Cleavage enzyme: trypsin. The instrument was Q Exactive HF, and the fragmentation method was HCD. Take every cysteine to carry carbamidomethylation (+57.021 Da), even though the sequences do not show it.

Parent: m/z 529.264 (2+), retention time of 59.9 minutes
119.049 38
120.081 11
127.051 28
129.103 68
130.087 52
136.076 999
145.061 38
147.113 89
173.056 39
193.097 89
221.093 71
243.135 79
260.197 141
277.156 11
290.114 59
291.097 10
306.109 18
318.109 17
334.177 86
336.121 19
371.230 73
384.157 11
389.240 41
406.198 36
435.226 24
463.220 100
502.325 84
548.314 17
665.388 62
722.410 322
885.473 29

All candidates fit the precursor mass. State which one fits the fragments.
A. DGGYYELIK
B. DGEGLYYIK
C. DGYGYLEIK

Option C, DGYGYLEIK. Tally of matched b and y ions: 6 for A, 4 for B and 9 for C.

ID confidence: 99%
Annotated peaks: 147.11 y1 +K | 260.20 y2 +I | 389.24 y3 +E | 502.33 y4 +L | 665.39 y5 +Y | 722.41 y6 +G | 885.47 y7 +Y | 173.06 b2 +DG | 336.12 b3 +Y | 129.10 y1-H2O | 130.09 y1-NH3 | 371.23 y3-H2O | 318.11 b3-H2O | 145.06 a2 | 193.10 GY-CO internal | 221.09 GY internal | 243.14 LE internal | 277.16 YL internal | 334.18 GYL internal | 384.16 YGY internal | 406.20 YLE internal | 463.22 GYLE internal | 136.08 imm Y